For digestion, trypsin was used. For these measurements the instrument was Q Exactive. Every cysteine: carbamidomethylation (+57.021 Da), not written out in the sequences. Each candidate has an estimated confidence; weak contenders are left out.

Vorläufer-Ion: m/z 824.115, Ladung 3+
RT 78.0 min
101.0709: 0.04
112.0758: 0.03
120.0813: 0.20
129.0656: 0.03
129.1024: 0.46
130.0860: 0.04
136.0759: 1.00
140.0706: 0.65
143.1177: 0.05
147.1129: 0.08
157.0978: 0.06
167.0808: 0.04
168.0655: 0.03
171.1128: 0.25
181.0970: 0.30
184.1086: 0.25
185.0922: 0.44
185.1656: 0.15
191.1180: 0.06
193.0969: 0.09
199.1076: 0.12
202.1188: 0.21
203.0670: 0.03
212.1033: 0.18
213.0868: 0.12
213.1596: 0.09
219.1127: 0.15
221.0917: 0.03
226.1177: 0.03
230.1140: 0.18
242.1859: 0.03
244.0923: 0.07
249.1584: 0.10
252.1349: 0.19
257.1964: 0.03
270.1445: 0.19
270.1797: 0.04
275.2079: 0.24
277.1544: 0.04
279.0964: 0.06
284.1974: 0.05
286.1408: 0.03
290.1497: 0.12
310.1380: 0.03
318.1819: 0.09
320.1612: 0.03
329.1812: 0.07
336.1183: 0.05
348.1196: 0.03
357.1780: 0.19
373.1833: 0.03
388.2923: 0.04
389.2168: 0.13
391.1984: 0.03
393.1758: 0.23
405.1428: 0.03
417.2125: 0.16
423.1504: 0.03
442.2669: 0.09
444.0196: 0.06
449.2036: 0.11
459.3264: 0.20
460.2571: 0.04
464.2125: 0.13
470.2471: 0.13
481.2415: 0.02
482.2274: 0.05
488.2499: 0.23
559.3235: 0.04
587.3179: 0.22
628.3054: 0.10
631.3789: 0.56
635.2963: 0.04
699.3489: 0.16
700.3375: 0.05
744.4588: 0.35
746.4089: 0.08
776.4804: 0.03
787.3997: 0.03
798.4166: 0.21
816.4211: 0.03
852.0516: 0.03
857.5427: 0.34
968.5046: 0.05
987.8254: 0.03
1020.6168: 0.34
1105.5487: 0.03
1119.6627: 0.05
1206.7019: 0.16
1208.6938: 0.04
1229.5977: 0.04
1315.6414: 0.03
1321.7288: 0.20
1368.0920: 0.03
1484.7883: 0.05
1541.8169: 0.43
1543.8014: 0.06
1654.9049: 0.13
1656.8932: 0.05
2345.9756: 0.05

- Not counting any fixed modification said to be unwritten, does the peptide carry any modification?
  No.

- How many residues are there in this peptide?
  It has 23 residues.

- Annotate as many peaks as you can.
  147.1129 y1 +K, 275.2079 y2 +K, 388.2923 y3 +I, 459.3264 y4 +A, 631.3789 y6 +GD, 744.4588 y7 +L, 857.5427 y8 +L, 1020.6168 y9 +Y, 1119.6627 y10 +V, 1206.7019 y11 +S, 1321.7288 y12 +D, 1484.7883 y13 +Y, 1541.8169 y14 +G, 1654.9049 y15 +L, 230.1140 b2 +QT, 816.4211 b8, 129.1024 y1-H2O, 130.0860 y1-NH3, 257.1964 y2-H2O, 212.1033 b2-H2O, 213.0868 b2-NH3, 310.1380 b3-NH3, 481.2415 b5-H2O, 482.2274 b5-NH3, 628.3054 b6-H2O, 699.3489 b7-H2O, 700.3375 b7-NH3, 798.4166 b8-H2O, 968.5046 b10-H2O, 101.0709 a1, 202.1188 a2, 143.1177 int. AV-CO, 171.1128 int. AV, 181.0970 int. TP-H2O, 185.1656 int. VL-CO, 191.1180 int. AF-CO, 193.0969 int. GY-CO, 199.1076 int. TP, 203.0670 int. DS, 213.1596 int. VL, 219.1127 int. AF, 221.0917 int. GY, 242.1859 int. IK, 244.0923 int. GDA, 249.1584 int. YL-CO, 252.1349 int. PTA-H2O, 270.1445 int. PTA, 270.1797 int. VLG, 277.1544 int. YL, 279.0964 int. YD, 284.1974 int. AVL, 286.1408 int. LGD, 290.1497 int. AFA, 318.1819 int. FAV, 320.1612 int. TAF, 336.1183 int. GYD, 357.1780 int. LGDA, 389.2168 int. AFAV, 391.1984 int. TAFA, 417.2125 int. PTAF, 423.1504 int. GYDS, 449.2036 int. LGYD, 488.2499 int. PTAFA, 587.3179 int. PTAFAV, 120.0813 imm F, 136.0759 imm Y

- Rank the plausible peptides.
  QTPTAFAVLGYDSVYLLGDAIKK
Reliability: confident, 99%

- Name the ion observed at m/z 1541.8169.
  m/z 1541.8169: y14, the last 14 residues (GYDSVYLLGDAIKK), charge 1+.

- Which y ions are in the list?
  y1, y2, y3, y4, y6, y7, y8, y9, y10, y11, y12, y13, y14 and y15.

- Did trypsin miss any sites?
  The number of missed sites is 1: after K22.